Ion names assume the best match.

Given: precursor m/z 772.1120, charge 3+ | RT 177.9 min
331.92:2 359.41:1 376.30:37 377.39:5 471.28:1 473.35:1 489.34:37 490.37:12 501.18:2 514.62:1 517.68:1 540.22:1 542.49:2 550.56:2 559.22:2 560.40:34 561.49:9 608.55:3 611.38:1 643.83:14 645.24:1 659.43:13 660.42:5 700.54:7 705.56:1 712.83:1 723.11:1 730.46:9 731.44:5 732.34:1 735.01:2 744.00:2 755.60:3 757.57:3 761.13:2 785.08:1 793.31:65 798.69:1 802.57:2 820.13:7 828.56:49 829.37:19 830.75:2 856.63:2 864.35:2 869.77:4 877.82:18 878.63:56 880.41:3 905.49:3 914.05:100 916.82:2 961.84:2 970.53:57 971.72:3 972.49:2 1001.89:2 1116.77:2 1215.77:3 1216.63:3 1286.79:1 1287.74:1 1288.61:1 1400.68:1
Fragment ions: 376.30 is y1 | 489.34 is y2 | 560.40 is y3 | 659.43 is y4 | 730.46 is y5 | 1215.77 is b9 | 608.55 is b9(2+) | 643.83 is b10(2+) | 700.54 is b11(2+) | 793.31 is b13(2+) | 828.56 is b14(2+) | 877.82 is b15(2+) | 970.53 is b17(2+) | 377.39 is y1 iso1 | 490.37 is y2 iso1 | 561.49 is y3 iso1 | 660.42 is y4 iso1 | 731.44 is y5 iso1 | 1216.63 is b9 iso1
Shortlist: {"(tmt)-DAVNQMLDVALNAAVAIK(tmt)": 0.99}
Mods: a TMT 6/10/11-plex tag on the N-terminus and a TMT 6/10/11-plex tag on K18
Molecular formula: C96[13C]8H178N24[15N]2O30S
Calculated monoisotopic mass: 2313.3132 Da
Precursor error: +0.4 ppm
Backbone bonds with an ion: 8 of 17
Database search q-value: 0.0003
Order not fixed by the main ion series: D1-V9, N12-A13

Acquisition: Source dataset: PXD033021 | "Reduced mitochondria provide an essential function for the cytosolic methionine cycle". Source organism: Paratrimastix pyriformis. Experimental condition: material: cells; tmt channels: differential centrifugation subcellular fractions (LOPIT). Protease: trypsin. Setup: Orbitrap Fusion, CID. Fragments were measured at unit resolution, so match them within 0.5 m/z.